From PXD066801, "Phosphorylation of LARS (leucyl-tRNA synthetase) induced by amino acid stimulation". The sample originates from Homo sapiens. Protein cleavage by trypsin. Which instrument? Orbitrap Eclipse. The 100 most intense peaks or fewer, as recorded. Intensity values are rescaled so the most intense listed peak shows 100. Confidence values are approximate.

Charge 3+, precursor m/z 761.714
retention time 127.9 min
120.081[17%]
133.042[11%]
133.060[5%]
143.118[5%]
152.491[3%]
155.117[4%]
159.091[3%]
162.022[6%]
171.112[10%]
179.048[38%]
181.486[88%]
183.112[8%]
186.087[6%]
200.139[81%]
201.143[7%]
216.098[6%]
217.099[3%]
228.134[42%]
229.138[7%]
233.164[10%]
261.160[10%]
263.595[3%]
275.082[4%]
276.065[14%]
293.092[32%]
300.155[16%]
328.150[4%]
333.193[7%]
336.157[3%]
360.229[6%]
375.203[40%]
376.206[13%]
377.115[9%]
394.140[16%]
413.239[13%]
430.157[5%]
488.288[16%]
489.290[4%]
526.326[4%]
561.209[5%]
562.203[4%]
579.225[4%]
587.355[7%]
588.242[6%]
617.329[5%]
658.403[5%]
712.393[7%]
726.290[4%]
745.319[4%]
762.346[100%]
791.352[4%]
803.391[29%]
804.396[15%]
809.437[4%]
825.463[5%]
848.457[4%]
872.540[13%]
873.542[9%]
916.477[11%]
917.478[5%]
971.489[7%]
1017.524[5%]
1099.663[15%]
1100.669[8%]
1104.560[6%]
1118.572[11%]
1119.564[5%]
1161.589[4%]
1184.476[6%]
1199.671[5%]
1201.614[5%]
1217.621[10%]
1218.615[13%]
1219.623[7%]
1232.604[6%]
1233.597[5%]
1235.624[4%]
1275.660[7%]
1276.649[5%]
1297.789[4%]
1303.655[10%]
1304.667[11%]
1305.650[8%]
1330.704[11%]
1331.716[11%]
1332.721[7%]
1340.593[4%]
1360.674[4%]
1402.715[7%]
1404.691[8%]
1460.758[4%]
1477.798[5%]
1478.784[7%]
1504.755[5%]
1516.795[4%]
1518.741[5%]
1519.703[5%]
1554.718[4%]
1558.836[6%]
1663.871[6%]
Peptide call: NIFLVAATLRPETMFGQTNC[+57.0215]
Assignment confidence: 0.99
Monoisotopic mass: 2282.1188 Da
Share of listed intensity explained: 44%
Cleavages seen: 13 of 19
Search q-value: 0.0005
What each peak is:
179.048  y1 +C[+57.0215]
293.092  y2 +N
394.140  y3 +T
579.225  y5 +GQ
726.290  y6 +F
1184.476  y10
1340.593  y11 +R
1554.718  y13 +TL
228.134  b2 +NI
375.203  b3 +F
488.288  b4 +L
587.355  b5 +V
658.403  b6 +A
1099.663  b10
275.082  y2-H2O
276.065  y2-NH3
377.115  y3-NH3
561.209  y5-H2O
562.203  y5-NH3
712.393  b7-NH3
200.139  a2
143.118  internal VA-CO
171.112  internal VA
186.087  internal GQ
216.098  internal TN
233.164  internal IF-CO
261.160  internal IF
328.150  internal PET
360.229  internal FLV
120.081  imm. F
133.042  imm. C(cam)
201.143  a2 13C
229.138  b2 13C
376.206  b3 13C
489.290  b4 13C
1100.669  b10 13C